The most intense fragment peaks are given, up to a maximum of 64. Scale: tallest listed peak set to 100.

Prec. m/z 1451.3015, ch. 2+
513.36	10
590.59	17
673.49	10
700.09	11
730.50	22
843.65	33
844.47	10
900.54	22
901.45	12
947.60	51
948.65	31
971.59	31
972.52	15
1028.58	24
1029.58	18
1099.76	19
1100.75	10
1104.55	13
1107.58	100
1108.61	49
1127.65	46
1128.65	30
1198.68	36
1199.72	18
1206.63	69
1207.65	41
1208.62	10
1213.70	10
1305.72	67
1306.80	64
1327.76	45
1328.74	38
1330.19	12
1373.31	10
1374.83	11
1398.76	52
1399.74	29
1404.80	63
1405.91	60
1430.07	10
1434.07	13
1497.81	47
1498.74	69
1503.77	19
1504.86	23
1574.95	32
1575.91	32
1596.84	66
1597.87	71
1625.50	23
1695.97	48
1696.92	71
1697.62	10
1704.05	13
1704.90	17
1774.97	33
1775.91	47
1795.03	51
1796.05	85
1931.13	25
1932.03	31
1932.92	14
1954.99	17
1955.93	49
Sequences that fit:
1. [TMT6plex]-GLLC[Carbamidomethyl]GLGAGVAEAVVVVC[Carbamidomethyl]PMETIK[TMT6plex]	confident, 99%
PTMs: a TMT 6/10/11-plex tag on the N-terminus, carbamidomethylation on C4, carbamidomethylation on C18 and a TMT 6/10/11-plex tag on K24 | Backbone bonds with an ion: 17 of 23 | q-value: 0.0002 | Organism: Homo sapiens
Peak identities: y3 at 590.59; y6 at 947.60; y7 at 1107.58; y8 at 1206.63; y9 at 1305.72; y10 at 1404.80; y11 at 1503.77; y12 at 1574.95; y13 at 1704.05; y14 at 1774.97; y16 at 1931.13; b3 at 513.36; b4 at 673.49; b5 at 730.50; b6 at 843.65; b7 at 900.54; b8 at 971.59; b9 at 1028.58; b10 at 1127.65; b11 at 1198.68; b12 at 1327.76; b13 at 1398.76; b14 at 1497.81; b15 at 1596.84; b16 at 1695.97; b17 at 1795.03; b18 at 1954.99; a10 at 1099.76; b6 iso1 at 844.47; b7 iso1 at 901.45; y6 iso1 at 948.65; b8 iso1 at 972.52; b9 iso1 at 1029.58; y7 iso1 at 1108.61; b10 iso1 at 1128.65; b11 iso1 at 1199.72; y8 iso1 at 1207.65; y9 iso1 at 1306.80; b12 iso1 at 1328.74; b13 iso1 at 1399.74; y10 iso1 at 1405.91; y12 iso1 at 1575.91; b15 iso1 at 1597.87; y13 iso1 at 1704.90; y16 iso1 at 1932.03

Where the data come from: Species: Homo sapiens. The protease here was trypsin. Acquired on Orbitrap Fusion Lumos with CID. Fragment tolerance: 0.5 m/z.